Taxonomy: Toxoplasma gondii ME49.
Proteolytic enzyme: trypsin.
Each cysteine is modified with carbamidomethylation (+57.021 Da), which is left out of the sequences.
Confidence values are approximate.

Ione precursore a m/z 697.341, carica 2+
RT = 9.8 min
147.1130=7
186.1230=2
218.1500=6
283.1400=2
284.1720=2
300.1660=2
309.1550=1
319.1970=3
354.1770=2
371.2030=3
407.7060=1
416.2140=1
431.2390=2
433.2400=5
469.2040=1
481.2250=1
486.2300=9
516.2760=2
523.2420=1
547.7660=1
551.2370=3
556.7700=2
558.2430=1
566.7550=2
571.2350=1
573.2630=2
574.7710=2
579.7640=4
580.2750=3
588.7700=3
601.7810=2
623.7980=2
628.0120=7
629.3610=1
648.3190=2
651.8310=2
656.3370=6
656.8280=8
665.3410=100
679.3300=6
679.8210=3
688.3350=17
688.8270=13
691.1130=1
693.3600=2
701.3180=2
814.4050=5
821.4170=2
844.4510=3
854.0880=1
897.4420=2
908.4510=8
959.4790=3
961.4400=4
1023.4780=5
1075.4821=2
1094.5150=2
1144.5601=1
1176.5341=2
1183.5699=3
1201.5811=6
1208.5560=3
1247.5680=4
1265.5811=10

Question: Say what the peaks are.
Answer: 147.1130 y1, 186.1230 b2, 218.1500 y2, 283.1400 b3-NH3, 300.1660 b3, 319.1970 y3, 354.1770 b4-NH3, 371.2030 b4, 407.7060 b8²⁺, 416.2140 y4-NH3, 433.2400 y4, 469.2040 b5-NH3, 481.2250 b9²⁺, 486.2300 b5, 516.2760 y5-CH4SO, 547.7660 y10²⁺, 573.2630 b6, 579.7640 b11-H2O²⁺, 580.2750 y5, 588.7700 b11²⁺, 629.3610 y6-CH4SO, 665.3410 precursor-CH4SO²⁺, 688.3350 precursor-H2O²⁺, 688.8270 precursor-NH3²⁺, 693.3600 y6, 701.3180 b7, 814.4050 b8, 821.4170 y7, 844.4510 y8-CH4SO, 897.4420 b9-CH4SO, 908.4510 y8, 959.4790 y9-CH4SO, 961.4400 b9, 1023.4780 y9, 1075.4821 b10, 1094.5150 y10, 1144.5601 y11-CH4SO, 1176.5341 b11, 1183.5699 b12-CH4SO, 1201.5811 y12-CH4SO, 1208.5560 y11, 1247.5680 b12, 1265.5811 y12

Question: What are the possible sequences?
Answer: KGNADSQLM(+15.99)NTAK
Confidence: almost certain, 99%

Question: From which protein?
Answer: ADP/ATP translocase (TGME49_249900, A0A125YLS6), residues 14 to 26.